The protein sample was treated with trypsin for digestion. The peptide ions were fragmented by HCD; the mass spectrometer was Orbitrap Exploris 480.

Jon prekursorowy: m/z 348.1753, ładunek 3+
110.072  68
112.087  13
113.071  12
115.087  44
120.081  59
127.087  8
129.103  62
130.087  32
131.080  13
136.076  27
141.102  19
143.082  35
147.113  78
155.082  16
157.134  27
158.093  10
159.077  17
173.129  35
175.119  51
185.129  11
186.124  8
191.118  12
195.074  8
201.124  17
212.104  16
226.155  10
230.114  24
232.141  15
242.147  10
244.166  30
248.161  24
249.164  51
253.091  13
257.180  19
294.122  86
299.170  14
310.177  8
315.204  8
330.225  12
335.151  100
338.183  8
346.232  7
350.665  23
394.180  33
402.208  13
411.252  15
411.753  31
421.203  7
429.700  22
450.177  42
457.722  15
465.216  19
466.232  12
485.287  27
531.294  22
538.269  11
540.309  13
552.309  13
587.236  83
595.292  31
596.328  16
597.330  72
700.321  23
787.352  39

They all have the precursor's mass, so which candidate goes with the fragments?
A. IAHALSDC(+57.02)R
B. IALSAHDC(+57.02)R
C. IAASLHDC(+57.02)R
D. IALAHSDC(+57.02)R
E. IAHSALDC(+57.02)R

C - IAASLHDC(+57.02)R.

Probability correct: 0.99
Ion assignments: 175.119: y(1) | 335.151: y(2) | 450.177: y(3) | 587.236: y(4) | 294.122: y(4)^2+ | 700.321: y(5) | 350.665: y(5)^2+ | 787.352: y(6) | 394.180: y(6)^2+ | 429.700: y(7)^2+ | 465.216: y(8)^2+ | 185.129: b(2) | 158.093: y(1)-17 | 157.134: a(2) | 212.104: internal AAS-18 | 230.114: internal AAS | 338.183: internal SLH | 110.072: imm. H | 112.087: imm. R-17